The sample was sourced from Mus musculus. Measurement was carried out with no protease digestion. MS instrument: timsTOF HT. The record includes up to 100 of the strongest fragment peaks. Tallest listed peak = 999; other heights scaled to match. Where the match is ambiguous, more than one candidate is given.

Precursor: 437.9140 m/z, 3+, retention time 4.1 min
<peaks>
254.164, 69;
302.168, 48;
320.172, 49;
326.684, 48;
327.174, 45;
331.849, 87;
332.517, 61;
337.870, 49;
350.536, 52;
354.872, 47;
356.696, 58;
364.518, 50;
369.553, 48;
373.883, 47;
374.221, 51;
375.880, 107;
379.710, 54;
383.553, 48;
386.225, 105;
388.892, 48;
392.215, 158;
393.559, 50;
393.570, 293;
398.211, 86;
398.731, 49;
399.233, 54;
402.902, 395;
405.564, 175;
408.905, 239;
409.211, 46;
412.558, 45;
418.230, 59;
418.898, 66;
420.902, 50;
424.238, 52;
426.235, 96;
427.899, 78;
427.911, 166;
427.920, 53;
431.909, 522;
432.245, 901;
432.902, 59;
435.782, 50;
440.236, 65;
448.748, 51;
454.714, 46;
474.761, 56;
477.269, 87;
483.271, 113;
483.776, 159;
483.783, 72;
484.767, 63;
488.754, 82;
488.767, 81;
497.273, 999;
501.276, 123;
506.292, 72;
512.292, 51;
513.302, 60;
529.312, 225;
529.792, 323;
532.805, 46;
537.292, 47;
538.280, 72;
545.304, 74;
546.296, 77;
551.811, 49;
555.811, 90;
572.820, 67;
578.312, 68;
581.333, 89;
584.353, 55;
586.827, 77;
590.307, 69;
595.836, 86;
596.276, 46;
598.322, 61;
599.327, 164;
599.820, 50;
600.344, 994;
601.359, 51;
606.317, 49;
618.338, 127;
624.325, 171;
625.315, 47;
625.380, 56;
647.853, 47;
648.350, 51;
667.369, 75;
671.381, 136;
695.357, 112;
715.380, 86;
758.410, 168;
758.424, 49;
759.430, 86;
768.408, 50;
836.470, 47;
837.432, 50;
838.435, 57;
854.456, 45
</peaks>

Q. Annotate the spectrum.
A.
b2: 254.164
y3: 302.168
b7++: 356.696
y8++: 379.710
b8++: 392.215
b4: 398.211
y12+++: 405.564
parent-H2O+++: 431.909
parent-NH3+++: 432.245
y9-H2O++: 448.748
b10-NH3++: 497.273
y10++: 501.276
y5-NH3: 512.292
y5: 529.312
y11++: 529.792
b5-NH3: 537.292
b11-H2O++: 545.304
y12-NH3++: 599.327
y6: 600.344
b6-NH3: 624.325
y7: 671.381
b7-NH3: 695.357
y8: 758.410
b9-NH3: 837.432
b9: 854.456

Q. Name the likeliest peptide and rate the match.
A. PRGSRSAAARPVS, secure, 99%